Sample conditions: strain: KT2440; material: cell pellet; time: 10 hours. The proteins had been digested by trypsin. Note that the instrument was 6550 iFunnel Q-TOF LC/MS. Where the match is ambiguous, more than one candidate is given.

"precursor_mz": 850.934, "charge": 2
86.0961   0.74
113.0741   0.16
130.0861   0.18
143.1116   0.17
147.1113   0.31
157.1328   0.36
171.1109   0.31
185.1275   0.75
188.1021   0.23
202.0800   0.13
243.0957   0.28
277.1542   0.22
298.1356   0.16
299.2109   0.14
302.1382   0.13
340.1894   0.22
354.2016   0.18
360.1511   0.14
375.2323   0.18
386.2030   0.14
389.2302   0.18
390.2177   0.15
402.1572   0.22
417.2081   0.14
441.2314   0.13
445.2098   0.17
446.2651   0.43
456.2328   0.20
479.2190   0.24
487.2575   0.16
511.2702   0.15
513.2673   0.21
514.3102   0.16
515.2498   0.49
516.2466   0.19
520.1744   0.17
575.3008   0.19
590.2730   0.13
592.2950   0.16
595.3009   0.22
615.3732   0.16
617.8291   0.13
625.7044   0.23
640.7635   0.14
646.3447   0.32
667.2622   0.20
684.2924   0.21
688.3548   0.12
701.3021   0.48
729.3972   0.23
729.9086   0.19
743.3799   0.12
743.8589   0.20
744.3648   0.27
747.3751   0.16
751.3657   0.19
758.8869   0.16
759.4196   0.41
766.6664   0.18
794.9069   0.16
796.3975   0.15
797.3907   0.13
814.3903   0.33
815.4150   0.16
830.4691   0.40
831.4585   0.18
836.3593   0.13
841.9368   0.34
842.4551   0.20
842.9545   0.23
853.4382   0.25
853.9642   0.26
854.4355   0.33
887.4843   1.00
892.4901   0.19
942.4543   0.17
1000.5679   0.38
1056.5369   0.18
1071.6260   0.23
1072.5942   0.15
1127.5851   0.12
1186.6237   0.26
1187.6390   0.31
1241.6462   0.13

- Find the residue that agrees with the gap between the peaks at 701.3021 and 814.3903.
  A difference of 113.0882 is observed; it matches leucine or isoleucine (L/I), residue mass 113.0841.

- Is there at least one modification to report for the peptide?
  Negative.

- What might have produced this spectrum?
  LASNEDALGAIAEAVEK (99%)

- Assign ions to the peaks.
  86.0961 immonium L/I, 130.0861 y1-NH3+, 147.1113 y1+, 157.1328 a2+, 171.1109 internal LG, 185.1275 b2+, 202.0800 internal SN, 386.2030 b4+, 446.2651 y4+, 515.2498 b5+, 575.3008 y5+, 646.3447 y6+, 684.2924 b7-NH3+, 701.3021 b7+, 758.8869 y15++, 759.4196 y7+, 796.3975 b8-H2O+, 814.3903 b8+, 830.4691 y8+, 841.9368 precursor-H2O++, 887.4843 y9+, 942.4543 b10+, 1000.5679 y10+, 1186.6237 y12+

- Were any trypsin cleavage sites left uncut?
  No missed cleavages.